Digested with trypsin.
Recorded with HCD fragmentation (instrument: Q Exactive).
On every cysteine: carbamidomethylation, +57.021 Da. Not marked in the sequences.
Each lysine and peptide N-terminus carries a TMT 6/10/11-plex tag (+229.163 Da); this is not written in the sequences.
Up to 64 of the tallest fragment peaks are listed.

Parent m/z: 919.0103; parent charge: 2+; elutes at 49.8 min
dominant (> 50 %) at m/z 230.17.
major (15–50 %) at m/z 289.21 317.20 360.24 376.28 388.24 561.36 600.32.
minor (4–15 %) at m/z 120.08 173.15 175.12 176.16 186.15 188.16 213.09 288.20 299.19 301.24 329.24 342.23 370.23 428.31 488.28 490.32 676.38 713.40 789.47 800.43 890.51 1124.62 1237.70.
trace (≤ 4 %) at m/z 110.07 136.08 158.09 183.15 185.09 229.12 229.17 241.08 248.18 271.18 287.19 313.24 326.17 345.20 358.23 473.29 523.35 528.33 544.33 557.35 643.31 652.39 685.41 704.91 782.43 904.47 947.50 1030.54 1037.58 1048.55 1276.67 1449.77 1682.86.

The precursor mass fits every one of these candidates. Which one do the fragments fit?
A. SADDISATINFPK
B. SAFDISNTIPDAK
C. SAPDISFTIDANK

Answer: C (SAPDISFTIDANK). For the b and y ions, the match counts are 4 for A, 4 for B and 18 for C.

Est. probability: 99%
Annotated peaks: imm. F (120.08), int PD-CO (185.09), int PD (213.09), int DI (229.12), intact tag (230.17), a1 (289.21), b1 (317.20), int PDI (326.17), a2 (360.24), b2-H2O (370.23), y1 (376.28), b2 (388.24), y2-NH3 (473.29), y2 (490.32), y3-NH3 (544.33), y3 (561.36), b4 (600.32), y4 (676.38), a5 (685.41), b5 (713.40), b6-H2O (782.43), y5 (789.47), b6 (800.43), y6 (890.51), b7 (947.50), b8-H2O (1030.54), y7 (1037.58), b8 (1048.55), y8 (1124.62), y9 (1237.70), b10 (1276.67), y11 (1449.77)